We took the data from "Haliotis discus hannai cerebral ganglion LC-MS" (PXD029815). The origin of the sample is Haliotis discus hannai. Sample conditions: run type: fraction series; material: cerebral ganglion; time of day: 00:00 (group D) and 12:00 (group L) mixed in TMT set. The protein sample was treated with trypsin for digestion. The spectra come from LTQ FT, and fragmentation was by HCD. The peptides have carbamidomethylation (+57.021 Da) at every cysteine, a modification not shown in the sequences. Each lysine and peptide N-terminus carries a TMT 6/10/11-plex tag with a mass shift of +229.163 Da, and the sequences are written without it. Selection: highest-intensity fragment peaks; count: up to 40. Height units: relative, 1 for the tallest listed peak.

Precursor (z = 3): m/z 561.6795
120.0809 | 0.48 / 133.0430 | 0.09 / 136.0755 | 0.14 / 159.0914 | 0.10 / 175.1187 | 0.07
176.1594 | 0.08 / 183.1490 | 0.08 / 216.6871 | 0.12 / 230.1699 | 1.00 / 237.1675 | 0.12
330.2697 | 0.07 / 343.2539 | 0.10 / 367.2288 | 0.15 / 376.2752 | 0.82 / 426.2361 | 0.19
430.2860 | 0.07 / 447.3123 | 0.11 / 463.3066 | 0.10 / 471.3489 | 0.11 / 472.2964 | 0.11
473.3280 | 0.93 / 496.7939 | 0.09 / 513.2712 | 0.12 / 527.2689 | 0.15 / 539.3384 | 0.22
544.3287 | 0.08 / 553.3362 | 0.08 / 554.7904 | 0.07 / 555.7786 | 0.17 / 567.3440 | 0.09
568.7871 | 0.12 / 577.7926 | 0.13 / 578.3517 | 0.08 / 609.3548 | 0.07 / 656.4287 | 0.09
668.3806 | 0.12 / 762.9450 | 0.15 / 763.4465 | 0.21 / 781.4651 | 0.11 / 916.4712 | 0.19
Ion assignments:
376.28 → y1 +K
447.31 → y2 +A
578.35 → y3 +M
496.79 → b4^2
553.34 → b5^2 +L
430.29 → y2-NH3
544.33 → b5-H2O^2
120.08 → Imm-F
230.17 → intact tag
Top candidate: FEKELMAK
Match confidence: probable, 90%
Next best: none
Elemental formula: C69[13C]12H134N13[15N]3O19S | Calculated monoisotopic mass: 1682.0045 Da | Precursor error: +7.2 ppm | Bonds covered: 4 of 7 | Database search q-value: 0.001 | Protein match: Paramyosin (A0A286QYA2) | Position in protein: 297-304 | Precursor neutral mass: 1682.017 Da | Residues whose order the peaks leave open: F1-E4